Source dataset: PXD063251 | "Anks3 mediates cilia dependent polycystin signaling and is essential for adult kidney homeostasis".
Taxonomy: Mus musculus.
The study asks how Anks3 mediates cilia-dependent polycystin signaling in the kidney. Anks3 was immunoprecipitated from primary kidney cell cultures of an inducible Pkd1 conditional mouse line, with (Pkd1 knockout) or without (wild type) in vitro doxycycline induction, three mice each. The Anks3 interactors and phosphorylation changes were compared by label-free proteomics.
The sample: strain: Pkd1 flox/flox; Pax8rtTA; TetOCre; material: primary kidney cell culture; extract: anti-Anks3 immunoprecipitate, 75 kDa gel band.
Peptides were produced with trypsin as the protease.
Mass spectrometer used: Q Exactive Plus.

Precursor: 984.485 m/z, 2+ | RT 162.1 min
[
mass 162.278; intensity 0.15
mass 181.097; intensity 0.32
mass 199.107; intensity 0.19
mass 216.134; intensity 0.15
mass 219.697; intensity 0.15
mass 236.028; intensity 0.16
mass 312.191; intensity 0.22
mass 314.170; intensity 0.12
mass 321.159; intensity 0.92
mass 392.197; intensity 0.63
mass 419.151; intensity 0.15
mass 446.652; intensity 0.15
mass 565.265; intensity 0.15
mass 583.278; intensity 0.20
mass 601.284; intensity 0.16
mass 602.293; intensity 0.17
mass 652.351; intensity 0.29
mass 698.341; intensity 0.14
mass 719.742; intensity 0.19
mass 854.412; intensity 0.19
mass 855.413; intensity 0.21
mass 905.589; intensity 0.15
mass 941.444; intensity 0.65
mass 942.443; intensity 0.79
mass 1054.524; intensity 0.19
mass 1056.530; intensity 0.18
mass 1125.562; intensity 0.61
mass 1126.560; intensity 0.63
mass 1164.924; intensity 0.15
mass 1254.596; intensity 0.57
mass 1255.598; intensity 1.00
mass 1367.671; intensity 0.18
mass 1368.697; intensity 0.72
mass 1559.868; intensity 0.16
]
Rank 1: DSSPTLLEALSSDFLAC(pam)K
Match probability: 75%
Lower-ranked matches: other (25%)
Precursor neutral mass: 1966.955 Da
Peak annotations: y2 = 321.16; y8 = 941.44; y3 = 392.20; y10+i = 1126.56; y10 = 1125.56; y11 = 1254.60; internal PT-18 = 181.10; y5 = 652.35; internal PTL = 312.19; b6-18 = 583.28; y9 = 1054.52; internal PT = 199.11; y7 = 854.41; b6 = 601.28; internal LEA = 314.17